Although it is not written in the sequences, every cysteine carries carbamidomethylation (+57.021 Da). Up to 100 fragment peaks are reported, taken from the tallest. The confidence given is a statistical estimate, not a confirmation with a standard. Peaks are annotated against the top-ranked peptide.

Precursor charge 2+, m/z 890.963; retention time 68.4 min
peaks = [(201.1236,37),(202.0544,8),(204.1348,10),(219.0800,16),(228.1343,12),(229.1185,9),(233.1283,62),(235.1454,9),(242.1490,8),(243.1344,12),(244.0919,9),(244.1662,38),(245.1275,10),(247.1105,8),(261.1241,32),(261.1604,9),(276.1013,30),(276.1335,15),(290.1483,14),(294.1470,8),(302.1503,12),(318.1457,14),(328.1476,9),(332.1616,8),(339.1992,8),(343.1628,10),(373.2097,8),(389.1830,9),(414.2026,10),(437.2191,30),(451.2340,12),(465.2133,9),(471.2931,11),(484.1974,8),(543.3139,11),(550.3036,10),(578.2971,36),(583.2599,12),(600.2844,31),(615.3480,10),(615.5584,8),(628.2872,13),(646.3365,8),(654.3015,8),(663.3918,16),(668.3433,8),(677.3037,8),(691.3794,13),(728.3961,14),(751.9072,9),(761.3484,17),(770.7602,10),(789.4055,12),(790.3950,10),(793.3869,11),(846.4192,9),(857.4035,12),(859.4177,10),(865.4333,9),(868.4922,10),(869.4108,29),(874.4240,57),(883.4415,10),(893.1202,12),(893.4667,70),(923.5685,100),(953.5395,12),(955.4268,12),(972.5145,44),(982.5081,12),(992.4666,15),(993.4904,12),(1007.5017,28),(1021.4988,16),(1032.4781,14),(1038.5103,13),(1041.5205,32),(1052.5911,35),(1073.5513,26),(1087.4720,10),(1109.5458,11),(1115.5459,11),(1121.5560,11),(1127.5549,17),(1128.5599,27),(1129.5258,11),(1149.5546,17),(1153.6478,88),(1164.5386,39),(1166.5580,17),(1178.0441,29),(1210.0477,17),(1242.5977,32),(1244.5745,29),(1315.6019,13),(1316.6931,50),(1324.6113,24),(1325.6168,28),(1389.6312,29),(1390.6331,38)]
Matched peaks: no ion series assigned
Likeliest peptide: unassigned

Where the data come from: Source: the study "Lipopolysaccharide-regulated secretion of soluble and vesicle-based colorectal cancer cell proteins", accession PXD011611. Sample: Homo sapiens. The sample: health: colorectal cancer. Protease used: trypsin. The instrument in this experiment was Q Exactive; ions were fragmented by HCD.